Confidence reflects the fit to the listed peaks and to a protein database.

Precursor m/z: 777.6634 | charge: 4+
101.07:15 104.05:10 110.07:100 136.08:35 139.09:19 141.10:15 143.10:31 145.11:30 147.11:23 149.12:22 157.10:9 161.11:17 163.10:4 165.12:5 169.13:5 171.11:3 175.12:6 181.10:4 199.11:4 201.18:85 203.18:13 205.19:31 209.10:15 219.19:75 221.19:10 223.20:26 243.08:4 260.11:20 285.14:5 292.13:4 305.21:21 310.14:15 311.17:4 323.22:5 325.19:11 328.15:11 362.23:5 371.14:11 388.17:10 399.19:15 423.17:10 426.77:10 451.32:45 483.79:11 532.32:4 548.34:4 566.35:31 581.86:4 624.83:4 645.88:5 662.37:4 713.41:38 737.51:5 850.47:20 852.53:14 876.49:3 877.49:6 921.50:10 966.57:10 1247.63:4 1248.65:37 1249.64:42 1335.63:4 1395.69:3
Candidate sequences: {"[+304.2054]-K[+304.2054]DNPVQMQYFPTEAHFDK[+304.2054]": "99%"}
Modifications: an iTRAQ 8-plex tag on the N-terminus, an iTRAQ 8-plex tag on K1 and an iTRAQ 8-plex tag on K18
Chemical formula: C120[13C]21H215N34[15N]3O39S
Monoisotopic mass: 3106.6314 Da
Explained intensity: 51%
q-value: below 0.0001
Protein match: Sodium/potassium-transporting ATPase subunit beta (A0A3Q1F2J2)
Protein's organism: Acanthochromis polyacanthus
Neutral mass: 3106.624 Da
Order not shown by the fragments: M7-F10, P11-E13
Peak identities: 101.07 -> imm. Q; 104.05 -> imm. M; 110.07 -> imm. H; 136.08 -> imm. Y; 305.21 -> cleaved tag; 310.14 -> internal PTE-H2O; 325.19 -> internal PVQ; 328.15 -> internal PTE; 388.17 -> internal QMQ; 399.19 -> internal PTEA; 423.17 -> internal MQY; 426.77 -> b2++; 451.32 -> y1; 483.79 -> b3++; 532.32 -> b4++; 548.34 -> y2-H2O; 566.35 -> y2; 581.86 -> b5++; 624.83 -> y8++; 645.88 -> b6++; 713.41 -> y3; 737.51 -> b1; 850.47 -> y4; 852.53 -> b2; 921.50 -> y5; 966.57 -> b3; 1248.65 -> y8; 1249.64 -> y8 13C

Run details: The sample material stems from Acanthochromis polyacanthus. Digestion enzyme: trypsin. Instrument | Q Exactive HF.